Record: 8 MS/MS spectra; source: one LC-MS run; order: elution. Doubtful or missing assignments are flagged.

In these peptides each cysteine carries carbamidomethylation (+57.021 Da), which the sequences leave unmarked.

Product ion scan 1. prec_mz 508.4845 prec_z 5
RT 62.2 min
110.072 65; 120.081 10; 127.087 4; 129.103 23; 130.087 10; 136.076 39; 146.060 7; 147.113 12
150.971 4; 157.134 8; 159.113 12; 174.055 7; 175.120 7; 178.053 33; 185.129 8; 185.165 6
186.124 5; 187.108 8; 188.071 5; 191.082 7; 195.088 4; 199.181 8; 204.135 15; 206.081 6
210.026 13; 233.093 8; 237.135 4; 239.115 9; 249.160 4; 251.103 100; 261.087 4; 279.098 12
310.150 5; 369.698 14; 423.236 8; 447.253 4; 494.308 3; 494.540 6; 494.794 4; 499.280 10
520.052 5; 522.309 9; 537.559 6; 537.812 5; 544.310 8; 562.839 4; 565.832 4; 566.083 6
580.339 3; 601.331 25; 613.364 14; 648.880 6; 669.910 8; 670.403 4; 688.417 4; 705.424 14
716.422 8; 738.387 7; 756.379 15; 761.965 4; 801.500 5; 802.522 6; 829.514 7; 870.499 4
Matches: {"DYLATHVHSRPLLLALHGPSGVGK": "high"}
Error: -0.2 ppm | Protein: Torsin-4A (TOR4A, Q9NXH8) | Species: Homo sapiens | Order not shown by the fragments: D1-Y2, L3-H6, H8-L16, S20-V22
Peak annotations: [(110.072, "Imm-H"), (129.103, "y1-18"), (130.087, "y1-17"), (136.076, "Imm-Y"), (147.113, "y1"), (157.134, "internal-LA-28"), (185.129, "internal-LA"), (186.124, "y2-18"), (187.108, "y2-17"), (195.088, "internal-HG"), (204.135, "y2"), (237.135, "internal-HV"), (239.115, "internal-TH"), (251.103, "a2"), (261.087, "b2-18"), (279.098, "b2"), (310.150, "internal-ATH"), (369.698, "y8^2+"), (423.236, "internal-LATH"), (447.253, "y5"), (544.310, "y6"), (565.832, "y12-18^2+"), (580.339, "y17^3+"), (601.331, "y7"), (613.364, "y18^3+"), (738.387, "y8")]

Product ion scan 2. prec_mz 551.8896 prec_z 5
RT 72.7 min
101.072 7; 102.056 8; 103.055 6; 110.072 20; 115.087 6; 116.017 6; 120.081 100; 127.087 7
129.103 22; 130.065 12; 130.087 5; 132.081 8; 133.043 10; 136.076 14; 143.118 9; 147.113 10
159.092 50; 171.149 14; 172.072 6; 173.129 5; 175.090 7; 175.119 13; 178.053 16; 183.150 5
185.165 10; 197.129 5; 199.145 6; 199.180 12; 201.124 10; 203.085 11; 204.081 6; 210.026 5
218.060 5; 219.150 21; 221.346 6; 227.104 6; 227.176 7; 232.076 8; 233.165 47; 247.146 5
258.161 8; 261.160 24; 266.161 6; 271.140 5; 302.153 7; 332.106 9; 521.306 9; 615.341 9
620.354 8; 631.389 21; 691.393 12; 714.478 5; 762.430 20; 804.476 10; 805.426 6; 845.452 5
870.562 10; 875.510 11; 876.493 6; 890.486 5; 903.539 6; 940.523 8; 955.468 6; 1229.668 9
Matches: {"IFVNGCWVGIHKDPEQLMNTLRK": "high"}
Error: +0.7 ppm | Protein: DNA-directed RNA polymerase II subunit RPB2 (POLR2B, P30876) | Species: Homo sapiens | Order not shown by the fragments: I1-F2, V3-V8, G9-I10, H11-D13, P14-Q16, N19-R22
Peak annotations: [(101.072, "Imm-Q"), (102.056, "Imm-E"), (110.072, "Imm-H"), (120.081, "Imm-F"), (129.103, "y1-18"), (130.087, "y1-17"), (133.043, "Imm-C(cam)"), (147.113, "y1"), (159.092, "Imm-W"), (172.072, "internal-NG"), (218.060, "internal-GC"), (219.150, "internal-FV-28"), (227.104, "internal-PE"), (233.165, "a2"), (247.146, "internal-FV"), (261.160, "b2"), (266.161, "internal-HK"), (271.140, "internal-VNG"), (332.106, "internal-NGC"), (615.341, "y10^2+"), (631.389, "y5"), (762.430, "y6"), (805.426, "y13^2+"), (875.510, "y7"), (890.486, "y15^2+"), (1229.668, "y10")]

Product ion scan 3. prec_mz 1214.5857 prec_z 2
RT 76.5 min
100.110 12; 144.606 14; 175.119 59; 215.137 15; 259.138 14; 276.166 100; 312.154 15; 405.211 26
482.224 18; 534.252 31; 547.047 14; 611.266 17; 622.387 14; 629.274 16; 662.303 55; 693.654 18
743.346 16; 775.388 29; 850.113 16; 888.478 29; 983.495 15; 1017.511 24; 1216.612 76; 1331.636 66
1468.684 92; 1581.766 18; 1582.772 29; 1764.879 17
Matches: {"ELSSTEAQLHDAQELLQEETR with an M+1 precursor": "high"}
Protein: Myosin-14 (MYH14, Q7Z406) | Species: Homo sapiens | Order not shown by the fragments: E1-Q8, A12-Q13
Peak annotations: [(175.119, "y1"), (215.137, "a2"), (259.138, "y2-17"), (276.166, "y2"), (312.154, "b3-18"), (405.211, "y3"), (534.252, "y4"), (629.274, "b6-18"), (662.303, "y5"), (775.388, "y6"), (888.478, "y7"), (1017.511, "y8"), (1216.612, "y10"), (1331.636, "y11"), (1468.684, "y12"), (1581.766, "y13"), (1582.772, "y13 13C")]

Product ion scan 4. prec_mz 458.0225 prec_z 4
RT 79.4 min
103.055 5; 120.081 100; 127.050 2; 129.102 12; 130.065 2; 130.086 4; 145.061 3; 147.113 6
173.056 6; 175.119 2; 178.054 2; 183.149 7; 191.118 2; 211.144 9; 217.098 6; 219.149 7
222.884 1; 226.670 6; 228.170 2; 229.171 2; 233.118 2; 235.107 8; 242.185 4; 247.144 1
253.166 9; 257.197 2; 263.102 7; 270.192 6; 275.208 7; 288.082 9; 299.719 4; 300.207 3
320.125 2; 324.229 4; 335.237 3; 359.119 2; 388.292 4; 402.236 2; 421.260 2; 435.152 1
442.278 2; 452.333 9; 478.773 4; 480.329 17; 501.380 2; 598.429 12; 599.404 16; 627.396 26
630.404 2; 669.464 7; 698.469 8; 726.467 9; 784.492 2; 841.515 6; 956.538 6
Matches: {"IRPIFVFDGDAPLLKK": "very high"}
Error: -0.1 ppm | Protein: DNA excision repair protein ERCC-5 (ERCC5, P28715) | Species: Homo sapiens | Order not shown by the fragments: I1-R2, P3-I4
Peak annotations: [(120.081, "Imm-F"), (129.102, "y1-18"), (130.086, "y1-17"), (145.061, "internal-DG-28"), (147.113, "y1"), (173.056, "internal-DG"), (175.119, "b3-18^2+"), (183.149, "internal-PI-28"), (211.144, "internal-PI"), (219.149, "internal-FV-28"), (235.107, "internal-FD-28"), (242.185, "internal-LK"), (247.144, "internal-FV"), (253.166, "b2-17"), (257.197, "y2-18"), (263.102, "internal-FD"), (270.192, "b2"), (275.208, "y2"), (288.082, "internal-DGD"), (299.719, "y5^2+"), (320.125, "internal-FDG"), (324.229, "internal-PLL"), (335.237, "y6^2+"), (359.119, "internal-DGDA"), (388.292, "y3"), (421.260, "y8^2+"), (435.152, "internal-FDGD"), (452.333, "a4"), (478.773, "y9^2+"), (480.329, "b4"), (501.380, "y4"), (598.429, "y5"), (599.404, "a5"), (627.396, "b5"), (669.464, "y6"), (698.469, "a6"), (726.467, "b6"), (784.492, "y7"), (841.515, "y8"), (956.538, "y9")]

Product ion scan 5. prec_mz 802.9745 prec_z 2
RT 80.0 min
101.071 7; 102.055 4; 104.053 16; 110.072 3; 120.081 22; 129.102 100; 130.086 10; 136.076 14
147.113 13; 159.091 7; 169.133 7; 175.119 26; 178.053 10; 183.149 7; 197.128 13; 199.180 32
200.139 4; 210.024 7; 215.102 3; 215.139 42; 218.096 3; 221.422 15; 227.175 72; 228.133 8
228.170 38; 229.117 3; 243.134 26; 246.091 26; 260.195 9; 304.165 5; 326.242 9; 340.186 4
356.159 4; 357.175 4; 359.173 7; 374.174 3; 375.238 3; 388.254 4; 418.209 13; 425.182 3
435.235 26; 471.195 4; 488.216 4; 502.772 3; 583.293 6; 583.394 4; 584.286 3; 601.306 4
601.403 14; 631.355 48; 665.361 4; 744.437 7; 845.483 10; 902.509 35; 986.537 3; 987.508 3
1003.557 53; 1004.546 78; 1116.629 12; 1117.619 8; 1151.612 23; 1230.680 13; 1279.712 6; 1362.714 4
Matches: {"LLVKFPELNYQLK": "very high"}
Error: +0.4 ppm | Protein: Signal transducer and activator of transcription 3 (STAT3, P40763) | Species: Homo sapiens | Order not shown by the fragments: P6-L8, N9-Y10
Peak annotations: [(101.071, "Imm-Q"), (102.055, "Imm-E"), (120.081, "Imm-F"), (129.102, "y1-18"), (130.086, "y1-17"), (136.076, "Imm-Y"), (147.113, "y1"), (199.180, "a2"), (227.175, "b2"), (260.195, "y2"), (326.242, "b3"), (340.186, "internal-PEL"), (357.175, "internal-ELN"), (375.238, "internal-VKF"), (388.254, "y3"), (502.772, "y8^2+"), (583.394, "b5-18"), (601.403, "b5"), (631.355, "y10-18^2+"), (665.361, "y5"), (986.537, "y8-18"), (987.508, "y8-17"), (1004.546, "y8"), (1151.612, "y9"), (1279.712, "y10")]

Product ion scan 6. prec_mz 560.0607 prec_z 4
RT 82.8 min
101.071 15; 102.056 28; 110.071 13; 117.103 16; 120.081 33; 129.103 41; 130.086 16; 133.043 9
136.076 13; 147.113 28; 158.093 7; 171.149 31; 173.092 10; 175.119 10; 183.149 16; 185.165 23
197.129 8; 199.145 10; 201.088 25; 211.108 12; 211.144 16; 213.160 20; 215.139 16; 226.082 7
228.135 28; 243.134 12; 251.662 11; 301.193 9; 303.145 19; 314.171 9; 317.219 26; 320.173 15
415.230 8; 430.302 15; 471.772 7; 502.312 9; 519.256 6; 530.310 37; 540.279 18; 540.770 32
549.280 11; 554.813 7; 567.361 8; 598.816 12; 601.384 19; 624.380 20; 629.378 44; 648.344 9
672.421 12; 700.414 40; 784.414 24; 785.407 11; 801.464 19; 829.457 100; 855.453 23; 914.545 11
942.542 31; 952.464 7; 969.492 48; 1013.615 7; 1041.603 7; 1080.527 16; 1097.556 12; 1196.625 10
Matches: {"YRPLVAELVVQNACGHLGLK": "very high"}
Error: -0.6 ppm | Protein: Protein LRATD1 (LRATD1, Q96KN4) | Species: Homo sapiens | Order not shown by the fragments: Y1-R2, P3-L4, G18-L19
Peak annotations: [(101.071, "Imm-Q"), (102.056, "Imm-E"), (110.071, "Imm-H"), (129.103, "y1-18"), (130.086, "y1-17"), (133.043, "Imm-C(cam)"), (136.076, "Imm-Y"), (147.113, "y1"), (171.149, "internal-VV-28"), (173.092, "internal-AE-28"), (183.149, "internal-PL-28"), (185.165, "internal-LV-28"), (199.145, "internal-VV"), (201.088, "internal-AE"), (211.144, "internal-PL"), (213.160, "internal-LV"), (215.139, "internal-EL-28"), (228.135, "internal-VQ"), (243.134, "internal-EL"), (303.145, "b2-17"), (314.171, "internal-AEL"), (317.219, "y3"), (320.173, "b2"), (415.230, "b7^2+"), (430.302, "y4"), (471.772, "b8^2+"), (502.312, "a4"), (530.310, "b4"), (540.770, "y10-17^2+"), (549.280, "y10^2+"), (567.361, "y5"), (598.816, "y11^2+"), (601.384, "a5"), (624.380, "y6"), (629.378, "b5"), (648.344, "y12^2+"), (672.421, "a6"), (700.414, "b6"), (784.414, "y7"), (801.464, "a7"), (829.457, "b7"), (855.453, "y8"), (914.545, "a8"), (942.542, "b8"), (952.464, "y9-17"), (969.492, "y9"), (1013.615, "a9"), (1041.603, "b9"), (1080.527, "y10-17"), (1097.556, "y10"), (1196.625, "y11")]

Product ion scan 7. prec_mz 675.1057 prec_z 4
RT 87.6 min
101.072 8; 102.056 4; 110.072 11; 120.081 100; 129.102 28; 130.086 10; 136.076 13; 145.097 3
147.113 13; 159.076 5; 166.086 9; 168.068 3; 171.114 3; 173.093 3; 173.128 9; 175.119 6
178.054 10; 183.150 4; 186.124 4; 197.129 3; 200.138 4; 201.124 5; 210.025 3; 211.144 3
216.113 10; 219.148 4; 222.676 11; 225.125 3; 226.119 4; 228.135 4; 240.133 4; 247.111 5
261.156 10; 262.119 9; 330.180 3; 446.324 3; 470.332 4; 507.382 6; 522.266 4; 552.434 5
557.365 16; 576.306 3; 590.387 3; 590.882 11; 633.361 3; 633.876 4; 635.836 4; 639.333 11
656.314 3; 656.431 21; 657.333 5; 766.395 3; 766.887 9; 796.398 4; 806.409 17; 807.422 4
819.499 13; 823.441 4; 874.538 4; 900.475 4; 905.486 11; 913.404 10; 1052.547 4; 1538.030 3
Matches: {"KQKVEGTEPTTAFNLFVGNLNFNK with an M+1 precursor": "moderate", "KQKVEGTEPTTAFN(deam)LFVGNLNFNK": "very low"}
The 1 Da shift has two readings: isotope or deamidation.
Protein: Nucleolin (NCL, P19338) | Species: Homo sapiens
Peak annotations for the first candidate: [(101.072, "Imm-Q"), (102.056, "Imm-E"), (120.081, "b2-18^2+"), (129.102, "y1-18"), (130.086, "y1-17"), (147.113, "y1"), (240.133, "b2-17"), (261.156, "y2"), (522.266, "y4"), (635.836, "b12^2+"), (766.395, "b14^2+"), (806.409, "y7"), (900.475, "b8"), (905.486, "y8"), (1052.547, "y9")]

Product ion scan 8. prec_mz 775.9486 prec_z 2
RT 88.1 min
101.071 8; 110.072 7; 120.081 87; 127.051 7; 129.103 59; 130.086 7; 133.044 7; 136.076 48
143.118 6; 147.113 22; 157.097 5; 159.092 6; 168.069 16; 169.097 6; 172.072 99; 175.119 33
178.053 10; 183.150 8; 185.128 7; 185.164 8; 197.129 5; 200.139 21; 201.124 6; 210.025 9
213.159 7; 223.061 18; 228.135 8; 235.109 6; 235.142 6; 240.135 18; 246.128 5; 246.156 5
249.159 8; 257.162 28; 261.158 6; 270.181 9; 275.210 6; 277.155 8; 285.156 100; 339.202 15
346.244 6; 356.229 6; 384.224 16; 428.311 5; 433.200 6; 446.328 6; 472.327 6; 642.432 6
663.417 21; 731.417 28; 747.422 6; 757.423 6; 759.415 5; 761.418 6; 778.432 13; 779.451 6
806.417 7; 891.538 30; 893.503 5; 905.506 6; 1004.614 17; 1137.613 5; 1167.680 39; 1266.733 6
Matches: {"GNLVYIIDFGLAKK": "very high"}
Error: -2.7 ppm | Order not shown by the fragments: G1-N2, F9-L11
Peak annotations: [(120.081, "Imm-F"), (129.103, "y1-18"), (130.086, "y1-17"), (136.076, "Imm-Y"), (147.113, "y1"), (172.072, "b2"), (185.128, "internal-LA"), (185.164, "internal-LV-28"), (200.139, "internal-AK"), (213.159, "internal-LV"), (228.135, "internal-NL"), (249.159, "internal-YI-28"), (257.162, "a3"), (275.210, "y2"), (277.155, "internal-YI"), (285.156, "b3"), (346.244, "y3"), (356.229, "a4"), (384.224, "b4"), (663.417, "y6"), (761.418, "y7-17"), (778.432, "y7"), (891.538, "y8"), (1004.614, "y9"), (1167.680, "y10"), (1266.733, "y11")]

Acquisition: The origin of the sample is Homo sapiens. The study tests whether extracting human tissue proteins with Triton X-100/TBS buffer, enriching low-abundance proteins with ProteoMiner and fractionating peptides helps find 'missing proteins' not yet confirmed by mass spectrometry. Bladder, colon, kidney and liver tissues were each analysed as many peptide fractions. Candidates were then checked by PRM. The sample: material: colon tissue; method: LC-MS/MS, Q Exactive HF. Digested with trypsin. The fragments were produced by HCD.